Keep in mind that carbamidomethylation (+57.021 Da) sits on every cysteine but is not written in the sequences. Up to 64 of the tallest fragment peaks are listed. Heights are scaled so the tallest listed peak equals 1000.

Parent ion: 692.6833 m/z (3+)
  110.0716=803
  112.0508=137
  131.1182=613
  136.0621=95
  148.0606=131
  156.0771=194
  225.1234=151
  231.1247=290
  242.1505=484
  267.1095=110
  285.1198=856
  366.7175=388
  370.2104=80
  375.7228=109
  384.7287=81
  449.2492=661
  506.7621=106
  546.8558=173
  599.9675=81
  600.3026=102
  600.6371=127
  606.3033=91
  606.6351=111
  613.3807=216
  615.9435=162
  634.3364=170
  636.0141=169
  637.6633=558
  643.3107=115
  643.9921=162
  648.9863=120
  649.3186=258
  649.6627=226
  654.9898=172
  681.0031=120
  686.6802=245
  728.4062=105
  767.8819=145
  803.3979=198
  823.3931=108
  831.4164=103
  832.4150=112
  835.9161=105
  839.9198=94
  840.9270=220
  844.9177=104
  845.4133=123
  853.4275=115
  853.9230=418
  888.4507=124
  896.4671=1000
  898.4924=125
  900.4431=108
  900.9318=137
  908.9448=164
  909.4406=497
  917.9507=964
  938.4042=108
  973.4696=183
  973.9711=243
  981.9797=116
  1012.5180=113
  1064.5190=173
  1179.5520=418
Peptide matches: {"LQQTAGRHGDDLRNTKHE": 0.99}
Modifications: none | Molecular formula: C84H138N32O30 | Theoretical neutral mass: 2075.0257 Da | Precursor error: +1.2 ppm | Intensity explained: 58% | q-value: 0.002 | From protein: Keratin, type II cytoskeletal 5 (KRT5, P13647) | Location: 368-385 | Observed mass: 2075.028 Da | Stretches of unproven order: G6-D10, L12-T15
Annotated peaks:
imm H	110.07
y1+	148.06
b2-NH3+	225.12
b2+	242.15
y2-H2O+	267.11
y2+	285.12
b3+	370.21
y7++	449.25
y8++	506.76
y17+++	654.99
prec-H2O+++	686.68
y13++	767.88
y14++	803.40
b15++	832.42
y15-H2O++	844.92
y15-NH3++	845.41
y15++	853.92
b16++	896.47
y16-H2O++	908.94
y16-NH3++	909.44
y16++	917.95
y17-NH3++	973.47
y17-NH3++ 13C	973.97
y17++	981.98
y8+	1012.52
b10+	1064.52
b11+	1179.55

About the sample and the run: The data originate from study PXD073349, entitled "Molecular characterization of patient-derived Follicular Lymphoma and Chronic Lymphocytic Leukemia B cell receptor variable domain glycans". The specimen is from Homo sapiens. The sample: material: B cell receptor immunoglobulin (gel band); isotype: IgM. Protease for the digest: Glu-C. Instrument used: Orbitrap Exploris 480.